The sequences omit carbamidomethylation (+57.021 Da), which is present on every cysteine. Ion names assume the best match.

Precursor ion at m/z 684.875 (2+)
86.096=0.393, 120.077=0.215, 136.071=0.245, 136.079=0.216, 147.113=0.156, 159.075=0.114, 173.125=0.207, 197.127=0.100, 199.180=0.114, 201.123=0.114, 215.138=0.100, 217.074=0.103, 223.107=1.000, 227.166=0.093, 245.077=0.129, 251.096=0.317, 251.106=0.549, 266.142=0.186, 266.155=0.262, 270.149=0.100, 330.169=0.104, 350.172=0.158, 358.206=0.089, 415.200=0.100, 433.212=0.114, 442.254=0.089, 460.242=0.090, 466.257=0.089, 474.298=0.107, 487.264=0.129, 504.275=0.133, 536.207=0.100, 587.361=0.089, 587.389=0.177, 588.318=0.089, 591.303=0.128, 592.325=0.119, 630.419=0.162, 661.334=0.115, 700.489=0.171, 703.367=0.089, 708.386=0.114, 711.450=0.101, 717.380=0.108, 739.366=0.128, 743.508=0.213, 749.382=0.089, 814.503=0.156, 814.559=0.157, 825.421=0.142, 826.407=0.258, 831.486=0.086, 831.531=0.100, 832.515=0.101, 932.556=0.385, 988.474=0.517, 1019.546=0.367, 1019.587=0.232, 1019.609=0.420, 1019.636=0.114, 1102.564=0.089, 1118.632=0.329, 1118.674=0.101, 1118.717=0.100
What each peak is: y(1) +K (147.11), y(4) +EVV (474.30), y(7) +MIL (831.49), y(8) +T (932.56), y(9) +S (1019.59), y(10) +V (1118.63), b(2) +SY (251.11), b(3) +V (350.17), a(2) (223.11), internal STMI (433.21), internal MILE (487.26), L/I immonium (86.10)
Proposed sequence: SYVSTMILEVVK
Posterior probability: 0.99
Modifications: none; Calculated monoisotopic mass: 1367.7370 Da; Protein: Fanconi anemia group I protein (FANCI, Q9NVI1); Position in protein: 358-369; Protein's organism: Homo sapiens; Stretches of unproven order: S1-Y2, M6-L8, E9-V11

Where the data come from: The sample under study is from Homo sapiens. Experimental condition: material: induced pluripotent stem cells; strain: 32R1-P32. Protein digestion was performed with trypsin. The experiment used TripleTOF 5600 as its mass spectrometer.